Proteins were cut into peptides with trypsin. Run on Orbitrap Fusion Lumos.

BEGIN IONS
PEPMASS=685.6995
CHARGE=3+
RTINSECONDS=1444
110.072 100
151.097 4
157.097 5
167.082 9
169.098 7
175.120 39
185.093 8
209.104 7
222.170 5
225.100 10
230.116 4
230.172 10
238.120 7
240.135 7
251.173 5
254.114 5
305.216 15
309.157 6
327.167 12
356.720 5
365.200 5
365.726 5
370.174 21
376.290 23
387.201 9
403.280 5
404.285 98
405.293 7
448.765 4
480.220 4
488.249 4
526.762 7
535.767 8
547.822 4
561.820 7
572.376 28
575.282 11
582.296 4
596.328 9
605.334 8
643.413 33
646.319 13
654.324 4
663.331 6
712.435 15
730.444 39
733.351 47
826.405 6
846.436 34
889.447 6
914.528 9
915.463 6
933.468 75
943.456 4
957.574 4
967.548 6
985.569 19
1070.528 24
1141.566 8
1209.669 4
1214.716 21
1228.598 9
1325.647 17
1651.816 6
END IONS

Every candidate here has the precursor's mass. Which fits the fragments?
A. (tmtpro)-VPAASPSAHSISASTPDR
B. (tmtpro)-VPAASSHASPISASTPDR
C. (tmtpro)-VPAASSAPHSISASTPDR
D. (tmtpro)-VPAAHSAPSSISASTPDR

The answer is A. The b and y ions that match come to 25 for A, 17 for B, 22 for C and 16 for D.

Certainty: very high, 99%
Assignments:
  110.072 imm. H
  157.097 SP-CO internal
  167.082 SP-H2O internal
  169.098 PA internal
  175.120 y1
  185.093 SP internal
  209.104 AH internal
  225.100 HS internal
  230.116 AAS internal
  240.135 PAA internal
  305.216 cleaved tag
  327.167 PAAS internal
  370.174 y3-NH3
  376.290 a1
  387.201 y3
  404.285 b1
  480.220 PSAHS internal
  488.249 y4
  526.762 y10-H2O(2+)
  535.767 y10(2+)
  561.820 b9(2+)
  572.376 b3
  575.282 y5
  596.328 b10-H2O(2+)
  605.334 b10(2+)
  643.413 b4
  646.319 y6
  654.324 y13-H2O(2+)
  663.331 y13(2+)
  712.435 b5-H2O
  730.444 b5
  733.351 y7
  826.405 y17(2+)
  846.436 y8
  914.528 b7
  915.463 y9-H2O
  933.468 y9
  957.574 a8
  985.569 b8
  1070.528 y10
  1141.566 y11
  1209.669 b10
  1228.598 y12
  1325.647 y13
  1651.816 y17